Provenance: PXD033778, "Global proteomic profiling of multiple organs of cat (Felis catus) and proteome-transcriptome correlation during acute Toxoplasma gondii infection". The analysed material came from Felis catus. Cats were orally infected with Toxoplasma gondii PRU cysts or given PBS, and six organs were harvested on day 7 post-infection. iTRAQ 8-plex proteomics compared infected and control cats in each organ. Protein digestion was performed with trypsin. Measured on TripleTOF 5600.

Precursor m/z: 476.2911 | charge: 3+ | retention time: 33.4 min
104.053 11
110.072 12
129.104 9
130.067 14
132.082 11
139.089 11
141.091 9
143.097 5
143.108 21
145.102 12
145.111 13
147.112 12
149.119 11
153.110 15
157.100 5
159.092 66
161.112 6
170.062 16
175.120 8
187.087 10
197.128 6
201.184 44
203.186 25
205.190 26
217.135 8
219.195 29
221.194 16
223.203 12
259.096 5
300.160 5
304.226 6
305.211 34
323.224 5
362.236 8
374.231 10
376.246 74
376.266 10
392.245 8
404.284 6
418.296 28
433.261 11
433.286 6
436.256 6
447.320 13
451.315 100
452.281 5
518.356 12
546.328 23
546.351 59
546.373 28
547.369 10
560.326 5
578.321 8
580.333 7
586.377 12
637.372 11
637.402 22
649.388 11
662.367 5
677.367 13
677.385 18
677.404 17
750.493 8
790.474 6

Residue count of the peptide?
Length: 7 residues.

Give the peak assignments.
451.315	y1
376.246	b1
159.092	imm W
546.351	b3
305.211	intact tag
677.385	b4
447.320	a2
518.356	a3
104.053	imm M
790.474	b5

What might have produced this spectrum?
(itraq8)-AVAMLWK(itraq8)
How sure: 0.95

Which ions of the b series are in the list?
b1, b3, b4 and b5.

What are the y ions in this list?
y1.

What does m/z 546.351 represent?
What appears at m/z 546.351 is b3, namely the first 3 residues (AVA), charge 1+.